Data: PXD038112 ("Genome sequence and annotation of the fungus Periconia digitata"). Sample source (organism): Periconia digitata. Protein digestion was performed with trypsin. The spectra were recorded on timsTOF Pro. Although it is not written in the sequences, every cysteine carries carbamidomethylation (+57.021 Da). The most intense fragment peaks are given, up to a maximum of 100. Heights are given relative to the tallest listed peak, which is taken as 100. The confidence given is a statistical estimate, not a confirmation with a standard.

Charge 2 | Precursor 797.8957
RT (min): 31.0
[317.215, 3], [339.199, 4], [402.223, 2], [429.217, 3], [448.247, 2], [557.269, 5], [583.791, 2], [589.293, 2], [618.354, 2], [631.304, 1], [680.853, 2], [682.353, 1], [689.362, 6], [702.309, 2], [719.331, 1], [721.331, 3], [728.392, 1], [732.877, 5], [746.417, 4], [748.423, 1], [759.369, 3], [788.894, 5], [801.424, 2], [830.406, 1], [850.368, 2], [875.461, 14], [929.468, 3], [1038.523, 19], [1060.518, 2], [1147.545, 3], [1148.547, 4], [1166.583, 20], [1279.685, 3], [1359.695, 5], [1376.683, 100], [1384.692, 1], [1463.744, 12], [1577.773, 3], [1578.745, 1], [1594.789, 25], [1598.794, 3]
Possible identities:
  MSPIQYEQAVMVAK | 0.99
Formula: C70H115N17O21S2; Calculated monoisotopic mass: 1593.7895 Da; Error: -7.9 ppm; Organism: Periconia digitata; Residues the ladder does not order: S2-P3, A9-V10, V12-K14
What each peak is: 317.215 is y3, 339.199 is int PIQ, 429.217 is b4, 448.247 is y4, 557.269 is b5, 583.791 is y10²⁺, 618.354 is y6, 631.304 is int PIQYE, 746.417 is y7, 788.894 is prec-H2O²⁺, 875.461 is y8, 1038.523 is y9, 1147.545 is b10, 1148.547 is y10-H2O, 1166.583 is y10, 1279.685 is y11, 1359.695 is y12-NH3, 1463.744 is y13, 1594.789 is prec